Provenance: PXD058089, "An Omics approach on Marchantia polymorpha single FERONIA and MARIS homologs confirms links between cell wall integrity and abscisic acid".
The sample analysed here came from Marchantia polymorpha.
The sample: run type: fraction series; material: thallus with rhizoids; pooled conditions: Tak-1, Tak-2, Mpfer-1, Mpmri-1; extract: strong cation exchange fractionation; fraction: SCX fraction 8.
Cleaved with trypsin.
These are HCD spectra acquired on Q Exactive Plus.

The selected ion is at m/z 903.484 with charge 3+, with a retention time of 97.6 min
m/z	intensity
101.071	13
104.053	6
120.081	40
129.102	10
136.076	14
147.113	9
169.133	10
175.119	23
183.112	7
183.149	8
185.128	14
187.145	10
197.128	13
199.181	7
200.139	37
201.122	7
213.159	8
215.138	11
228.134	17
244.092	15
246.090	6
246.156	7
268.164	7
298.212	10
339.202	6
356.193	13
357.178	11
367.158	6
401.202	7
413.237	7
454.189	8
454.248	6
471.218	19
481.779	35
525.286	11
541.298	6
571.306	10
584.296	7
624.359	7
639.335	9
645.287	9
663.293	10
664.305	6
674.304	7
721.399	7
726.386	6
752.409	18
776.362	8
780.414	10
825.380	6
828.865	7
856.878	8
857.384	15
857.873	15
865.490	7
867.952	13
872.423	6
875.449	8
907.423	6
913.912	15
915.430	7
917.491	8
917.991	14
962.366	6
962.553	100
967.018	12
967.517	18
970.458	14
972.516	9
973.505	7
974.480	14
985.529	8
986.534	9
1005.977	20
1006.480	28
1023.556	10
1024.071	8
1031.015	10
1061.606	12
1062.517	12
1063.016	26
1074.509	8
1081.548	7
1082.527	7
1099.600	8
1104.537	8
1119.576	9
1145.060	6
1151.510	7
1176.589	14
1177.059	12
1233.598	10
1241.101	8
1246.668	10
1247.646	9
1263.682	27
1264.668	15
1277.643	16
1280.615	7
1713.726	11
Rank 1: LTADDFLVVSGDLVSDVPLGAVAAAHR [0.99]
Modified residues: none; Elemental formula: C120H194N32O39; Monoisotopic mass: 2707.4181 Da; Bonds covered: 16 of 26; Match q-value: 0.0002; Measured neutral mass: 2707.430 Da; Order taken from the database: L1-T2, A3-D4, D5-F6, S10-D12, L13-V14, S15-D16, G20-A21, A24-H26
Labelled peaks: 962.553 y10 | 120.081 immonium F | 481.779 y10²⁺ | 1263.682 y13 | 175.119 y1 | 752.409 y8 | 967.517 y20²⁺ 13C | 917.991 y19²⁺ 13C | 867.952 y18²⁺ | 197.128 b2-H2O | 967.018 y20²⁺ | 1061.606 y11 | 215.138 b2 | 525.286 y5 | 1246.668 y13-NH3 | 1233.598 b12 | 187.145 a2 | 663.293 b6 | 1023.556 y21²⁺ | 645.287 b6-H2O | 1247.646 y25²⁺ | 875.449 b8 | 917.491 y19²⁺ | 401.202 b4 | 624.359 y6 | 268.164 b3-H2O | 865.490 y9 | 339.202 internal-PLGA | 454.248 y4
Looks chimeric with: NLQDIIAILGMDELSEDDKM[Oxidation]TVAR, charge 3, m/z 902.78; its peaks: 228.134 b2 | 246.156 y2 | 356.193 b3 | 471.218 b4 | 721.399 y6 | 1280.615 y11